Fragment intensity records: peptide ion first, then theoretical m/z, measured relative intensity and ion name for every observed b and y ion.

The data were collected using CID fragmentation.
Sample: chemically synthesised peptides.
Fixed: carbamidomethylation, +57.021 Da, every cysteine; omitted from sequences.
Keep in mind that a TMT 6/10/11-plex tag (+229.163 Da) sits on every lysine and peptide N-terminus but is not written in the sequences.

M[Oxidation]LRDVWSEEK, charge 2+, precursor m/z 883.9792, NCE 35
- 376.276: 54 (y1)
- 377.206: 9 (b1)
- 490.290: 3 (b2)
- 505.318: 56 (y2)
- 631.824: 3 (b8^2)
- 634.361: 13 (y3)
- 639.338: 4 (y8^2)
- 646.391: 12 (b3)
- 695.880: 25 (y9^2)
- 696.345: 4 (b9^2)
- 721.393: 22 (y4)
- 761.418: 57 (b4)
- 860.486: 21 (b5)
- 907.472: 19 (y5)
- 1006.541: 100 (y6)
- 1046.565: 12 (b6)
- 1121.568: 37 (y7)
- 1133.598: 7 (b7)
- 1262.640: 37 (b8)
- 1277.669: 3 (y8)
- 1390.753: 10 (y9)
- 1391.683: 41 (b9)

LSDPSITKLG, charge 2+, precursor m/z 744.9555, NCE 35
- 343.254: 7 (b1)
- 430.286: 4 (b2)
- 472.803: 2 (y7^2)
- 545.313: 100 (b3)
- 546.381: 32 (y3)
- 642.366: 2 (b4)
- 647.429: 7 (y4)
- 650.897: 15 (b8^2)
- 707.440: 18 (b9^2)
- 729.398: 2 (b5)
- 760.513: 2 (y5)
- 842.482: 3 (b6)
- 847.545: 1 (y6)
- 943.530: 3 (b7)
- 944.598: 96 (y7)
- 1059.625: 3 (y8)
- 1146.657: 8 (y9)

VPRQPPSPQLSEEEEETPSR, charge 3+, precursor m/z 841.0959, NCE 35
- 291.700: 6 (b3^2)
- 329.239: 22 (b1)
- 355.729: 5 (b4^2)
- 359.204: 7 (y3)
- 404.256: 2 (b5^2)
- 426.291: 1 (b2)
- 452.782: 2 (b6^2)
- 460.251: 27 (y4)
- 488.715: 1 (y8^2)
- 496.298: 5 (b7^2)
- 544.824: 3 (b8^2)
- 553.236: 4 (y9^2)
- 582.393: 6 (b3)
- 589.294: 15 (y5)
- 608.854: 29 (b9^2)
- 665.396: 21 (b10^2)
- 708.912: 8 (b11^2)
- 710.451: 9 (b4)
- 718.337: 17 (y6)
- 765.850: 6 (y13^2)
- 773.433: 24 (b12^2)
- 807.504: 1 (b5)
- 809.366: 13 (y14^2)
- 847.379: 8 (y7)
- 902.476: 28 (b14^2)
- 906.418: 19 (y16^2)
- 966.997: 34 (b15^2)
- 976.422: 17 (y8)
- 991.589: 9 (b7)
- 1031.518: 58 (b16^2)
- 1048.498: 2 (y18^2)
- 1082.042: 20 (b17^2)
- 1088.641: 16 (b8)
- 1097.025: 100 (y19^2)
- 1105.464: 8 (y9)
- 1174.084: 18 (b19^2)
- 1192.496: 23 (y10)
- 1216.700: 3 (b9)
- 1305.580: 10 (y11)
- 1329.784: 2 (b10)
- 1416.816: 2 (b11)
- 1530.692: 5 (y13)
- 1617.724: 2 (y14)
- 1714.777: 1 (y15)
- 1811.829: 4 (y16)

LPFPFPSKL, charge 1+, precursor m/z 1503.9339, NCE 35
- 489.360: 2 (y2)
- 587.375: 3 (b3)
- 673.445: 23 (y4)
- 820.513: 2 (y5)
- 831.497: 11 (b5)
- 917.566: 46 (y6)
- 1015.581: 2 (b7)
- 1064.634: 4 (y7)
- 1161.687: 100 (y8)
- 1372.839: 13 (b8)

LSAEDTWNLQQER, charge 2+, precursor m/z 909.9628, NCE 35
- 304.162: 2 (y2)
- 343.254: 15 (b1)
- 430.286: 13 (b2)
- 432.220: 6 (y3)
- 501.323: 10 (b3)
- 560.279: 6 (y4)
- 630.366: 23 (b4)
- 673.363: 10 (y5)
- 745.393: 98 (b5)
- 787.406: 11 (y6)
- 846.441: 16 (b6)
- 973.485: 14 (y7)
- 1032.520: 9 (b7)
- 1074.533: 100 (y8)
- 1146.563: 17 (b8)
- 1189.560: 21 (y9)
- 1259.647: 13 (b9)
- 1318.602: 12 (y10)
- 1387.706: 7 (b10)
- 1389.639: 12 (y11)
- 1476.671: 31 (y12)
- 1515.764: 3 (b11)
- 1644.807: 14 (b12)

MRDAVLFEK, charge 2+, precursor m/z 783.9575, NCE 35
- 361.211: 6 (b1)
- 376.276: 55 (y1)
- 401.726: 1 (b5^2)
- 458.268: 3 (b6^2)
- 505.318: 21 (y2)
- 517.312: 17 (b2)
- 525.805: 1 (y7^2)
- 531.802: 6 (b7^2)
- 596.323: 9 (b8^2)
- 603.856: 7 (y8^2)
- 632.339: 58 (b3)
- 652.387: 29 (y3)
- 703.376: 8 (b4)
- 765.471: 46 (y4)
- 802.444: 12 (b5)
- 864.539: 10 (y5)
- 915.528: 18 (b6)
- 935.576: 100 (y6)
- 1050.603: 37 (y7)
- 1062.597: 18 (b7)
- 1191.639: 56 (b8)
- 1206.704: 3 (y8)

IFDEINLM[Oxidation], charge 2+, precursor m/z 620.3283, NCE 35
- 279.137: 27 (y2)
- 343.254: 2 (b1)
- 393.180: 24 (y3)
- 490.323: 4 (b2)
- 506.264: 4 (y4)
- 605.350: 3 (b3)
- 734.392: 17 (b4)
- 750.334: 1 (y6)
- 847.476: 59 (b5)
- 897.402: 1 (y7)
- 961.519: 70 (b6)
- 1074.603: 100 (b7)

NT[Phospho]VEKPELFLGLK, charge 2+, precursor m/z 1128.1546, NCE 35
- 344.213: 1 (b1)
- 376.276: 6 (y1)
- 489.360: 3 (y2)
- 525.227: 2 (b2)
- 546.381: 5 (y3)
- 659.465: 3 (y4)
- 751.989: 3 (y9^2)
- 753.338: 5 (b4)
- 806.534: 5 (y5)
- 816.510: 3 (y10^2)
- 855.468: 6 (b10^2)
- 866.045: 14 (y11^2)
- 883.978: 100 (b11^2)
- 919.618: 6 (y6)
- 940.520: 20 (b12^2)
- 956.552: 2 (y12^2)
- 1048.660: 6 (y7)
- 1110.596: 25 (b5)
- 1145.713: 18 (y8)
- 1336.691: 1 (b7)
- 1449.776: 2 (b8)
- 1502.971: 9 (y9)
- 1632.014: 5 (y10)
- 1731.082: 7 (y11)